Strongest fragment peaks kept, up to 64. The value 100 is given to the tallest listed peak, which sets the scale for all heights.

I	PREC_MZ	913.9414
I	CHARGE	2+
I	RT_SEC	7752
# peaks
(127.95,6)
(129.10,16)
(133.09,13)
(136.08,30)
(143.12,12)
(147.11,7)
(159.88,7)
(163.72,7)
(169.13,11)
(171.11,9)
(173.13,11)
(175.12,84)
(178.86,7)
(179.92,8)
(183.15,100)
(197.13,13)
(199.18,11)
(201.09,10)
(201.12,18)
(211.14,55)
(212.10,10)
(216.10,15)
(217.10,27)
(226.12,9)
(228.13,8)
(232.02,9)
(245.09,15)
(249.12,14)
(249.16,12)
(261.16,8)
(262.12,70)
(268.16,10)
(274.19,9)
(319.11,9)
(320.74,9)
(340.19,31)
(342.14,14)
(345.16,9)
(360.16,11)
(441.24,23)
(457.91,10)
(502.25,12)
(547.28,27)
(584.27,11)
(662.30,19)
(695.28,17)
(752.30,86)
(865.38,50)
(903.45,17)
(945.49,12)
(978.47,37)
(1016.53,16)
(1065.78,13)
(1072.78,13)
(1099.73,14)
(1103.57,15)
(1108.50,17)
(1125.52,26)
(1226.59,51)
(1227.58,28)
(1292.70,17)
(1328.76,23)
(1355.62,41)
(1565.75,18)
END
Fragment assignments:
- y1, 175.12
- y6, 695.28
- y7, 752.30
- y8, 865.38
- y9, 978.47
- y10, 1125.52
- y11, 1226.59
- y12, 1355.62
- y14, 1565.75
- b2, 262.12
- y10-17, 1108.50
- b2-17, 245.09
- b3-17, 342.14
- b5-17, 584.27
- b8-17, 945.49
- internal LG-28, 143.12
- internal LG, 171.11
- internal PI-28, 183.15
- internal PI, 211.14
- internal NP, 212.10
- internal TF, 249.12
- internal FL, 261.16
- internal SC[Carbamidomethyl]A, 319.11
- internal PIE, 340.19
- internal PIET, 441.24
Best hit: FNPIETFLLGSC[Carbamidomethyl]ASDR [99%]
Molecular formula: C80H123N21O26S
Calculated mass: 1825.8669 Da
Matched intensity: 61%
Bond coverage: 9 of 15
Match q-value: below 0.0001
Protein: DDB1- and CUL4-associated factor 13 (DCAF13, Q9NV06)
Position in protein: 204-219
Organism: Homo sapiens
Precursor neutral mass: 1825.868 Da
Residues whose order the peaks leave open: F1-N2, P3-I4, S11-D15

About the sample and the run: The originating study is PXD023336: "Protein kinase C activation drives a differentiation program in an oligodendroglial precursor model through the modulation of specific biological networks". The biological source of the sample is Homo sapiens. Sample details: strain: MO3.13 oligodendroglial cell line; material: cells; treatment: untreated control; medium: DMEM high glucose with 10% FBS. Protein cleavage by trypsin. Spectra from Q Exactive, fragmentation method HCD.